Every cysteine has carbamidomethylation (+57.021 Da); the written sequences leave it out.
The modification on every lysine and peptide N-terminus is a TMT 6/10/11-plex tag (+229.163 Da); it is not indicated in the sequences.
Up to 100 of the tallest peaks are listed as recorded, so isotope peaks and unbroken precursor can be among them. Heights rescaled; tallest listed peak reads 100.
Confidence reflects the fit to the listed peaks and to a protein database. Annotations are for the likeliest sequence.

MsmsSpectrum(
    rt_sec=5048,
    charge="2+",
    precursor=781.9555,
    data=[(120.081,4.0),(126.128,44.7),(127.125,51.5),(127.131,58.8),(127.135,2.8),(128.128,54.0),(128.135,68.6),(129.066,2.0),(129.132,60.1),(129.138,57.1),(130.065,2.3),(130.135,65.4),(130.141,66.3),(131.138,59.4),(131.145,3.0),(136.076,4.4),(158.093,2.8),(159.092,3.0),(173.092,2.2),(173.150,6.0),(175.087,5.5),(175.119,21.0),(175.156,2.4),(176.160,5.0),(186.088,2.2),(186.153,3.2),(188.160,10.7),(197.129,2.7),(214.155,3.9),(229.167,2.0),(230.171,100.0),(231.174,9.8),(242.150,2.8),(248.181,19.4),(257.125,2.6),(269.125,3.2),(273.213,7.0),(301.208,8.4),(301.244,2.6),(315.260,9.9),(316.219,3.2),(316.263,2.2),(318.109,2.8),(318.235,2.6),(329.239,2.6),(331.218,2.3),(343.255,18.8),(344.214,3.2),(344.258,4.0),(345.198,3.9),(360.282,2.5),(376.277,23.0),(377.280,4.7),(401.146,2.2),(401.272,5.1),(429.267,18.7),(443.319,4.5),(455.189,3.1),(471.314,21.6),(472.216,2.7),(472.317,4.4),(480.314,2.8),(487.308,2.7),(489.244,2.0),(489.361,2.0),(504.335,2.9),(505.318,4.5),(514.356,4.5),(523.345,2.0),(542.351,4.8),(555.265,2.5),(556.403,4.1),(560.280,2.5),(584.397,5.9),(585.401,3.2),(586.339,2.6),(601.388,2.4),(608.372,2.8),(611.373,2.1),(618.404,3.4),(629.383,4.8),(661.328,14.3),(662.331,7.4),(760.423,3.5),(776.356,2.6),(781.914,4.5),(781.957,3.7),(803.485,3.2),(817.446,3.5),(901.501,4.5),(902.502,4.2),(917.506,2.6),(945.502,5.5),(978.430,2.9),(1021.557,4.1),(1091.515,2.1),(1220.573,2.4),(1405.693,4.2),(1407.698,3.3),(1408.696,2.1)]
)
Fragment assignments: 376.28 y1 +K; 505.32 y2 +E; 618.40 y3 +L; 803.49 y5 +GQ; 1021.56 y7 +SM; 301.21 b1 +A; 429.27 b2 +Q; 542.35 b3 +I; 629.38 b4 +S; 760.42 b5 +M; 817.45 b6 +G; 945.50 b7 +Q; 487.31 y2-H2O; 917.51 y6-NH3; 611.37 b4-H2O; 273.21 a1; 401.27 a2; 514.36 a3; 601.39 a4; 781.96 prec 2+; 230.17 whole tag; 126.13 reporter ion; 127.13 reporter ion; 127.13 reporter ion; 127.14 reporter ion; 128.13 reporter ion; 128.14 reporter ion; 129.13 reporter ion; 129.14 reporter ion; 130.14 reporter ion; 130.14 reporter ion; 131.14 reporter ion; 131.15 reporter ion; 231.17 whole tag isotope; 377.28 y1 isotope
Leading candidate: AQISMGQLEK - firm, 99%
Monoisotopic mass: 1561.8904 Da
Cleavages seen: 9 of 9
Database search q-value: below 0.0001
Source protein: Carbonic anhydrase 14 (Ca14, Q9WVT6)
Protein positions: 234-243
Residues whose order the peaks leave open: none

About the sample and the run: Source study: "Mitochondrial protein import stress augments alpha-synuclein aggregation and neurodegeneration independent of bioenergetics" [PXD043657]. Species sampled: Mus musculus. Sample conditions: material: spinal cord, Triton X-100 insoluble fraction; extract: 0.5% Triton X-100 insoluble fraction. Protein digestion was performed with trypsin. Instrument | Orbitrap Fusion Lumos.